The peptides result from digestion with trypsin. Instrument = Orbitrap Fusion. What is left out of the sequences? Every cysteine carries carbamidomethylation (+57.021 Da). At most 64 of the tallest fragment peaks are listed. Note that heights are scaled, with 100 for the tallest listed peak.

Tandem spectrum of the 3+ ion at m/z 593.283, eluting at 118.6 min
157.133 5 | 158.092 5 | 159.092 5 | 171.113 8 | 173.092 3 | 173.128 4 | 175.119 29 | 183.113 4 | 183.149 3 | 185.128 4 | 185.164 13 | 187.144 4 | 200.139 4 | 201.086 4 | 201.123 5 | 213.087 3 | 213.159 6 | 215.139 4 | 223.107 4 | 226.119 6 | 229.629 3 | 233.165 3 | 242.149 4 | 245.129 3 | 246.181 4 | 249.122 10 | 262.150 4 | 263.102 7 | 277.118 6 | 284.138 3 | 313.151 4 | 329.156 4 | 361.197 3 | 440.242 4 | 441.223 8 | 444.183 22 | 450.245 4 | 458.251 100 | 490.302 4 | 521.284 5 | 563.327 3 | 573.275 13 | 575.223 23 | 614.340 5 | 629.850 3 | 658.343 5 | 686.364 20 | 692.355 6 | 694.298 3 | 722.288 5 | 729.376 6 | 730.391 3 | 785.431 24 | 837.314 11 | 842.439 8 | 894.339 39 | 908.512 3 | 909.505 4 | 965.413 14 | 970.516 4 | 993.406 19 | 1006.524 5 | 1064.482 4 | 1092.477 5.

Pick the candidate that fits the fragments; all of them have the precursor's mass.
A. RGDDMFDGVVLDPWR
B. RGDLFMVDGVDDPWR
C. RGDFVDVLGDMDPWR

Final answer: A, RGDDMFDGVVLDPWR. The counts of b and y ions that match are 15 for A, 6 for B and 6 for C.

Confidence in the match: secure
Fragment ions:
y1 175.119
y2 361.197
y3 458.251
y3^2 229.629
y4 573.275
y5 686.364
y6 785.431
b3 329.156
b4 444.183
b5 575.223
b6 722.288
b7 837.314
b8 894.339
b9 993.406
b10 1092.477
y1-NH3 158.092
y3-H2O 440.242
y3-NH3 441.223
a6 694.298
a9 965.413
a10 1064.482
VL-CO internal 185.164
DP internal 213.087
VL internal 213.159
FD internal 263.102
PW internal 284.138
immonium W 159.092